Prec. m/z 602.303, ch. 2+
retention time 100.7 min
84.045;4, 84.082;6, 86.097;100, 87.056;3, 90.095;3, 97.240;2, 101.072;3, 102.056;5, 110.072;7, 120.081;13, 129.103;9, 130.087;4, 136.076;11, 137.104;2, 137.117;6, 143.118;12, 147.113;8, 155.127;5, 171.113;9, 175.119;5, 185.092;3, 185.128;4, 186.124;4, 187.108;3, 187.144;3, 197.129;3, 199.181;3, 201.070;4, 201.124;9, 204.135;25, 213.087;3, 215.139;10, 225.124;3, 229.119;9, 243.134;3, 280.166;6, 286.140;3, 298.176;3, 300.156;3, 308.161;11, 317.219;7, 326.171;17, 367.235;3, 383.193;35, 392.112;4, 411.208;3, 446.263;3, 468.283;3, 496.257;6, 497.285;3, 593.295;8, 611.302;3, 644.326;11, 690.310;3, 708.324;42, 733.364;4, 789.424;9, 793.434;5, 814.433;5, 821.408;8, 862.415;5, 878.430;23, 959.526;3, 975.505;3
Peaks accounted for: 84.045 is a1, 84.082 is immonium K-17, 86.097 is immonium L/I, 101.072 is immonium Q, 102.056 is immonium E, 129.103 is y1-18, 130.087 is y1-17, 143.118 is int LG-28, 147.113 is y1, 171.113 is int LG, 185.092 is a2, 186.124 is y2-18, 187.108 is y2-17, 187.144 is int TL-28, 197.129 is int TL-18, 201.124 is int LD-28, 204.135 is y2, 213.087 is b2, 215.139 is int TL, 225.124 is int EL-18, 229.119 is int LD, 243.134 is int EL, 286.140 is int GLD, 298.176 is a3, 300.156 is int ELG, 308.161 is b3-18, 317.219 is y3, 326.171 is b3, 383.193 is b4, 392.112 is int DM[+15.9949]E, 411.208 is y7^2, 446.263 is y4, 496.257 is y9^2, 593.295 is y5, 611.302 is b6, 644.326 is y6-64, 690.310 is y6-18, 708.324 is y6, 814.433 is y8-64, 821.408 is y7, 878.430 is y8
Best match: [-17.0265]-QTLGLDM[+15.9949]ELGK (confidence 99%)
Calculated mass: 1202.5853 Da; Intensity explained: 80%; Species: Drosophila melanogaster; Measured neutral mass: 1202.591 Da

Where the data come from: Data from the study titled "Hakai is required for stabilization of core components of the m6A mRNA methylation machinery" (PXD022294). Taxonomy: Drosophila melanogaster. Conditions of this sample: strain: S2R+; material: cells; silac mix: Hakai knockdown (heavy) vs lacZ control knockdown (light), forward. Protein digestion was performed with trypsin. Recorded with HCD fragmentation (instrument: Q Exactive Plus).